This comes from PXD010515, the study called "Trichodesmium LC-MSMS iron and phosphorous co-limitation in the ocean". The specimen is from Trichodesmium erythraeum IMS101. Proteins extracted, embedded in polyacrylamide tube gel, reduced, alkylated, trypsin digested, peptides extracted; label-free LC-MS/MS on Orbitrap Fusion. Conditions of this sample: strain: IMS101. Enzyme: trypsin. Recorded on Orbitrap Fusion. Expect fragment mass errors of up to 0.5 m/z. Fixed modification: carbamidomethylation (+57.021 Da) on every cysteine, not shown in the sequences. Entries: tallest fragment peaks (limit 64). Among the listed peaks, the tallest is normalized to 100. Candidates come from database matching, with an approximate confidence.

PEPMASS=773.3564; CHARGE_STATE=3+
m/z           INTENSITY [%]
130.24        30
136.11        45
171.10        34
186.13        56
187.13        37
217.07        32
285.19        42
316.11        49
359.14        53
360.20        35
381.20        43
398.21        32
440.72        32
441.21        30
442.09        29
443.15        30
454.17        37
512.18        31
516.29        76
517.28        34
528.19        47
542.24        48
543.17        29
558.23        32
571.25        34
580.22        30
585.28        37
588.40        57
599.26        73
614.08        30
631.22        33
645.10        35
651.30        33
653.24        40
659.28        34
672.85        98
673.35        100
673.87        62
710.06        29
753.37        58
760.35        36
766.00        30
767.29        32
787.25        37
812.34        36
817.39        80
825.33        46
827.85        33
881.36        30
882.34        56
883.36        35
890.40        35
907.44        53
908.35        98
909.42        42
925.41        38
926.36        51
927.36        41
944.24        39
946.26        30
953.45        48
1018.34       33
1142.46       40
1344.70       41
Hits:
* QGVTFHDGTPFNAEAM[Oxidation]AFSFK: near certain
Modifications: oxidation on M16 | Theoretical neutral mass: 2317.0474 Da | Share of listed intensity explained: 18% | Bond coverage: 8 of 20 | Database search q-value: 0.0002 | Protein: Extracellular solute-binding protein, family 5 (Tery_3355, Q10Z67) | Location: 120-140 | Measured neutral mass: 2317.047 Da | Order not shown by the fragments: Q1-G2, T4-N12, A15-M16, S19-K21
Ions assigned:
381.20 y3 +SFK
528.19 y4 +F
599.26 y5 +A
817.39 y7 +AM[Oxidation]
946.26 y8 +E
186.13 b2 +QG
285.19 b3 +V
651.30 b12++
925.41 b9-H2O
825.33 y15++ or b8-NH3